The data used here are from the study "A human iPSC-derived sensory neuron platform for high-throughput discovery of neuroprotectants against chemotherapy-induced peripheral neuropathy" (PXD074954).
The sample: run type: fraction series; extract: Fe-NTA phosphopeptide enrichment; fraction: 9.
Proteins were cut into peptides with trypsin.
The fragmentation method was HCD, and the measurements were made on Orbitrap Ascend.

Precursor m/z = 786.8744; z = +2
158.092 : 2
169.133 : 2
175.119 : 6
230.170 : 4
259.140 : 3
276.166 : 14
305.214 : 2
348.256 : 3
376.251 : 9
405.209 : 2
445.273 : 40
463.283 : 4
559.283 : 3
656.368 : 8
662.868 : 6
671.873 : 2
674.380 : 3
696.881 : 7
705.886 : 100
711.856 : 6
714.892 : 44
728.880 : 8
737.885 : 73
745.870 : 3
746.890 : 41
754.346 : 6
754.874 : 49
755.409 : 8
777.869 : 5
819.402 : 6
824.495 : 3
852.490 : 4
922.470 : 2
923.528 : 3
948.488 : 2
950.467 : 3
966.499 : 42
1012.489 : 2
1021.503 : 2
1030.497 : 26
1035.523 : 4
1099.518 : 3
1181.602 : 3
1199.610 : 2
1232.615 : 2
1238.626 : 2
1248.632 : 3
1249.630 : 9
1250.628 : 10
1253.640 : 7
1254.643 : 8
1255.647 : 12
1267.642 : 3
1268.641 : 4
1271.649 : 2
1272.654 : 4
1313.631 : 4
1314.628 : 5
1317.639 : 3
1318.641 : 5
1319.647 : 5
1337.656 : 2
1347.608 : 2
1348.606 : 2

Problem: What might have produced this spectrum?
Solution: [+304.2071]-AS[+79.9663]PNPVAM[+15.9949]ETR
Chance of being right: 0.99

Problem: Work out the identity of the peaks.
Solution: 158.092 = y_1-17, 175.119 = y_1, 259.140 = y_2-17, 276.166 = y_2, 305.214 = whole tag, 348.256 = a_1, 376.251 = b_1, 405.209 = y_3, 445.273 = b_2-98, 559.283 = y_5-64, 656.368 = b_4-98, 737.885 = prec-98^2+, 754.346 = b_4, 754.874 = prec-64^2+, 755.409 = y_7-64, 777.869 = prec-18^2+, 819.402 = y_7, 852.490 = b_6-98, 922.470 = a_6, 923.528 = b_7-98, 950.467 = b_6, 966.499 = y_9-64, 1012.489 = y_9-18, 1021.503 = b_7, 1030.497 = y_9, 1099.518 = y_10-98, 1199.610 = b_9-98

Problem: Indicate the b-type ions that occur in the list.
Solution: b1, b4, b6 and b7.